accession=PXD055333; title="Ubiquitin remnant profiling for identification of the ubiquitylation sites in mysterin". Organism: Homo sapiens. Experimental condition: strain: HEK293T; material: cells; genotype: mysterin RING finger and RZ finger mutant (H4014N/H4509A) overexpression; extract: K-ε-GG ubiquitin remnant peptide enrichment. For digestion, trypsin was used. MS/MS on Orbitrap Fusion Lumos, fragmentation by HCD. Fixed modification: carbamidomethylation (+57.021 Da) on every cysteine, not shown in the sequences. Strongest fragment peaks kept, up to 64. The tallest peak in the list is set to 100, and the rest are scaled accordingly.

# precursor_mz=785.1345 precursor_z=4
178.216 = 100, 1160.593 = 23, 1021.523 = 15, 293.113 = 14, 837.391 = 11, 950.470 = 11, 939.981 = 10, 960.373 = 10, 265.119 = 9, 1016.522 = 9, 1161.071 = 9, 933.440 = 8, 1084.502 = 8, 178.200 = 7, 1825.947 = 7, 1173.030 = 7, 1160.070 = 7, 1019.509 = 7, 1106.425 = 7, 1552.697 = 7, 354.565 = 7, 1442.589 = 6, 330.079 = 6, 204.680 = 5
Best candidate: YEVDQALNYFQNVHQQPLLDMK[+114.0429]SSR (90%)
Molecular formula: C137H209N39O44S
Error: +1.7 ppm
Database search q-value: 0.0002
Protein: Kelch-like protein 15 (KLHL15, Q96M94)
Observed mass: 3136.509 Da
Annotation: 265.12 -> a2, 293.11 -> b2, 837.39 -> y6, 933.44 -> b8, 950.47 -> y7, 1021.52 -> y16^2, 1160.07 -> y18^2, 1160.59 -> y9